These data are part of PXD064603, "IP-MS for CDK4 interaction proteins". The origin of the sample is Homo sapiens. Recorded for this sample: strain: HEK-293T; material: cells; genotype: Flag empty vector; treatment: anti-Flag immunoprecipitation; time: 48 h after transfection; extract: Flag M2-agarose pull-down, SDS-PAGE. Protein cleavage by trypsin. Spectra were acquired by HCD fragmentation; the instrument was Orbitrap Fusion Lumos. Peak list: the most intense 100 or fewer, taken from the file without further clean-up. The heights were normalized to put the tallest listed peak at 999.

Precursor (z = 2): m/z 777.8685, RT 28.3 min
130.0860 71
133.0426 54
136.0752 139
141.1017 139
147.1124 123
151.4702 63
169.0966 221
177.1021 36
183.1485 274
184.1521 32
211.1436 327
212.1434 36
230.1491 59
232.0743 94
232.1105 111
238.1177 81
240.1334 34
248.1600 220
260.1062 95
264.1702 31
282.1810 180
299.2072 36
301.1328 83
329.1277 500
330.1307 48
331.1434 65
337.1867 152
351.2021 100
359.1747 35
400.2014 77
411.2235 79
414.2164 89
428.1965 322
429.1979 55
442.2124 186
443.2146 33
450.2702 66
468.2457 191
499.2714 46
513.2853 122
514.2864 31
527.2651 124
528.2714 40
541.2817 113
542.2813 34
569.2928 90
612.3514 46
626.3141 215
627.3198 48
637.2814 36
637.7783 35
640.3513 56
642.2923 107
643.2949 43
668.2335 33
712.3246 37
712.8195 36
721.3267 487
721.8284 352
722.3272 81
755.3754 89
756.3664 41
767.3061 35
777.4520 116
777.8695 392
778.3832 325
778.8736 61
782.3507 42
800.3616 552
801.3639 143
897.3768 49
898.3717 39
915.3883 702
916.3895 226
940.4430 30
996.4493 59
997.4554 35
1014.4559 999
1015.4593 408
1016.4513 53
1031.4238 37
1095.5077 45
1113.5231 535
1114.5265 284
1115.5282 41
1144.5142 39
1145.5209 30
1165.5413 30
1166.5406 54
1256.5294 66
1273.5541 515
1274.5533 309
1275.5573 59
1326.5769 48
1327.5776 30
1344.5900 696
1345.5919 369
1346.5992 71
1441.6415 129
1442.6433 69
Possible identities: {"LPAC[Carbamidomethyl]VVDC[Propionamide]GTGYTK": 0.90}
Modifications: carbamidomethylation on C4 and propionamide on C8 | Elemental formula: C66H107N17O22S2 | Monoisotopic mass: 1553.7218 Da | Matched intensity: 88% | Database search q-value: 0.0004 | Neutral mass: 1553.722 Da | Stretches of unproven order: none
Peak identities: 147.1124 -> y1; 248.1600 -> y2; 411.2235 -> y3; 468.2457 -> y4; 569.2928 -> y5; 626.3141 -> y6; 800.3616 -> y7; 915.3883 -> y8; 1014.4559 -> y9; 1113.5231 -> y10; 1273.5541 -> y11; 637.2814 -> y11(2+); 1344.5900 -> y12; 1441.6415 -> y13; 721.3267 -> y13(2+); 211.1436 -> b2; 282.1810 -> b3; 442.2124 -> b4; 541.2817 -> b5; 640.3513 -> b6; 755.3754 -> b7; 1144.5142 -> b11; 130.0860 -> y1-NH3; 230.1491 -> y2-H2O; 782.3507 -> y7-H2O; 897.3768 -> y8-H2O; 996.4493 -> y9-H2O; 1095.5077 -> y10-H2O; 1256.5294 -> y11-NH3; 1326.5769 -> y12-H2O; 712.3246 -> y13-H2O(2+); 264.1702 -> b3-H2O; 183.1485 -> a2; 414.2164 -> a4; 513.2853 -> a5; 612.3514 -> a6; 777.8695 -> parent(2+); 141.1017 -> internal PA-CO; 169.0966 -> internal PA; 232.0743 -> internal AC[Carbamidomethyl]; 232.1105 -> internal C[Carbamidomethyl]V-CO; 260.1062 -> internal C[Carbamidomethyl]V; 329.1277 -> internal PAC[Carbamidomethyl]; 331.1434 -> internal AC[Carbamidomethyl]V; 359.1747 -> internal C[Carbamidomethyl]VV; 428.1965 -> internal PAC[Carbamidomethyl]V; 527.2651 -> internal PAC[Carbamidomethyl]VV; 642.2923 -> internal PAC[Carbamidomethyl]VVD; 133.0426 -> C(cam) immonium; 136.0752 -> Y immonium; 184.1521 -> a2 isotope; 330.1307 -> internal PAC[Carbamidomethyl] isotope; 429.1979 -> internal PAC[Carbamidomethyl]V isotope; 443.2146 -> b4 isotope; 514.2864 -> a5 isotope; 528.2714 -> internal PAC[Carbamidomethyl]VV isotope; 542.2813 -> b5 isotope; 627.3198 -> y6 isotope; 637.7783 -> y11(2+) isotope; 643.2949 -> internal PAC[Carbamidomethyl]VVD isotope; 721.8284 -> y13(2+) isotope; 722.3272 -> y13(2+) 2nd isotope; 801.3639 -> y7 isotope; 916.3895 -> y8 isotope; 997.4554 -> y9-H2O isotope; 1015.4593 -> y9 isotope; 1114.5265 -> y10 isotope; 1115.5282 -> y10 2nd isotope; 1145.5209 -> b11 isotope; 1274.5533 -> y11 isotope; 1275.5573 -> y11 2nd isotope; 1327.5776 -> y12-H2O isotope; 1345.5919 -> y12 isotope; 1346.5992 -> y12 2nd isotope; 1442.6433 -> y13 isotope